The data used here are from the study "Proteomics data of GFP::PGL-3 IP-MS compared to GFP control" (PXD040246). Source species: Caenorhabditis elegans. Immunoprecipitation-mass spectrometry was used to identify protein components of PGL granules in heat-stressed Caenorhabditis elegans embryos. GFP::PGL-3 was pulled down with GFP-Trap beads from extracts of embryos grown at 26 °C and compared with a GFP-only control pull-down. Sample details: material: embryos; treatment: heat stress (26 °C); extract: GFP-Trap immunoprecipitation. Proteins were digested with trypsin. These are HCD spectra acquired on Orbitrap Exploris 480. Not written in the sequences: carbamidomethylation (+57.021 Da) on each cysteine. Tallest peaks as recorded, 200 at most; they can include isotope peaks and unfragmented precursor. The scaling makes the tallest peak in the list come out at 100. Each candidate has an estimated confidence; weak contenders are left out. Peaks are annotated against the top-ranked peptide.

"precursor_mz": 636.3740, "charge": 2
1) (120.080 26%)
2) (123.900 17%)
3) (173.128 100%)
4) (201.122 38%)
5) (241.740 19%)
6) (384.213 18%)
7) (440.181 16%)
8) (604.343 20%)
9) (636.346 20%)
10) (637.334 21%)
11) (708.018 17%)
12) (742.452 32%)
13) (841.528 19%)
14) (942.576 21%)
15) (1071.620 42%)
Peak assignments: imm(F) at 120.080, a2+ at 173.128, b2+ at 201.122, y6+ at 742.452, y7+ at 841.528, y8+ at 942.576, y9+ at 1071.620
Sequence: SLETVVVHFLK
Assignment confidence: 90%
Chemical formula: C60H98N14O16 | Calculated mass: 1270.7285 Da | Mass error: +3.9 ppm | Matched intensity: 65% | From protein: Eukaryotic translation initiation factor 3 subunit A (egl-45, P34339)